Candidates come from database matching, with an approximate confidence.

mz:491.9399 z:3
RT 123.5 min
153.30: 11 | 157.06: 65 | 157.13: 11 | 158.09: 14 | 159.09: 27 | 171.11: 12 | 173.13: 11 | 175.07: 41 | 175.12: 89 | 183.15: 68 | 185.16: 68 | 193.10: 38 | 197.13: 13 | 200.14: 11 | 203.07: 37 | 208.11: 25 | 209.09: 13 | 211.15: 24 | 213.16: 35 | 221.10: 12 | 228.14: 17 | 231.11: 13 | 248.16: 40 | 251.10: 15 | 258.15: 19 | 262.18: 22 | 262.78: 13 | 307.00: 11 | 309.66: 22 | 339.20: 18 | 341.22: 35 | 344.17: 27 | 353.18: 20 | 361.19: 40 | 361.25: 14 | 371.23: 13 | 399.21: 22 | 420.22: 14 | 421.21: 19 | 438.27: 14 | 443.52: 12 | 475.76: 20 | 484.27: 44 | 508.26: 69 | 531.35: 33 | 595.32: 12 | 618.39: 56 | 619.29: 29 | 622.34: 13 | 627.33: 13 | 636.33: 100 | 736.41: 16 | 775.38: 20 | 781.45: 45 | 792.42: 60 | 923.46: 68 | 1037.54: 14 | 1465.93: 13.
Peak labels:
175.12 → y1 +R
361.19 → y2 +W
508.26 → y3 +F
636.33 → y4 +Q
792.42 → y6 +GV
923.46 → y7 +M
213.16 → b2 +IV
341.22 → b3 +Q
438.27 → b4 +P
158.09 → y1-17
344.17 → y2-17
619.29 → y4-17
185.16 → a2
183.15 → PI-28 internal
200.14 → VQ-28 internal
211.15 → PI internal
228.14 → VQ internal
339.20 → QPI internal
159.09 → imm(W)
Match: IVQPIMGVQFWR (confidence 0.99)
Mods: none | Elemental formula: C70H108N18O15S | Calculated mass: 1472.7962 Da | Source protein: Argininosuccinate synthase (argG, Q1LAP1) | Measured neutral mass: 1472.798 Da | Residues whose order the peaks leave open: I1-V2, G7-V8

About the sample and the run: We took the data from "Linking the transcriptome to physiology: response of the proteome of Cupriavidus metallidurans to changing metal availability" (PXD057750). The origin of the sample is Cupriavidus metallidurans CH34. enzyme=trypsin. Run on Orbitrap Exploris 480, fragmented with HCD.